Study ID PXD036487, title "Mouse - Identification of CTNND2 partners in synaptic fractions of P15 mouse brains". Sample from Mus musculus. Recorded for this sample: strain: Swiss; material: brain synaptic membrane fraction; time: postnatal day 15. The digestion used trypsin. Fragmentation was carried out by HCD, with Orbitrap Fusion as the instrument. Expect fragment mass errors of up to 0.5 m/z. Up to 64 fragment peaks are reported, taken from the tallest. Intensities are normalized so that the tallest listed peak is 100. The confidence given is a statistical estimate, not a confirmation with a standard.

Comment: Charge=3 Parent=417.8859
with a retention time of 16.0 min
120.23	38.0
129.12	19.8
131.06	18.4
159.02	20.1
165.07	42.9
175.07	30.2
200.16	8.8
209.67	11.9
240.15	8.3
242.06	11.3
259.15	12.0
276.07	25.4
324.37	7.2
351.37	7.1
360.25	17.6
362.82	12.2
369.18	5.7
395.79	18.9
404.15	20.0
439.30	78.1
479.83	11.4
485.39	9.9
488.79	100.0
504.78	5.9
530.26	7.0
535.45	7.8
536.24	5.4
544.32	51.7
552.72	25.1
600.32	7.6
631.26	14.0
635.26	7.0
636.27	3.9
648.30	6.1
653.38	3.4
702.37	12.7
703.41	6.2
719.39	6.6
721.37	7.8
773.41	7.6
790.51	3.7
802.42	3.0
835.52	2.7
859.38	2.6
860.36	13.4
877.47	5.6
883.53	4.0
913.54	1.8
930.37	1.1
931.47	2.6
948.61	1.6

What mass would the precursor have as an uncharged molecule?
It is 1250.636 Da, since (m/z − 1.00728) × 3 gives that value.

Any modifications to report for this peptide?
Modifications to report: none.

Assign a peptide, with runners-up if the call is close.
FQVSAATESRR
Probability: 0.99

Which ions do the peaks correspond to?
y9++ 488.79
y8++ 439.30
F immonium 120.23
y1+ 175.07
b2+ 276.07
y10++ 552.72
y7++ 395.79
y6++ 360.25
y5-NH3+ 631.26
y8-NH3+ 860.36
y6-NH3+ 702.37
b2-NH3+ 259.15
y3++ 209.67
y9-H2O++ 479.83
y7-NH3+ 773.41
y6-H2O++ 351.37
y6+ 719.39
y6-NH3+ isotope 703.41
y5+ 648.30
y8+ 877.47
y7+ 790.51

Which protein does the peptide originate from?
Ankyrin-2 (Ank2, Q8C8R3), residues 2021 to 2031.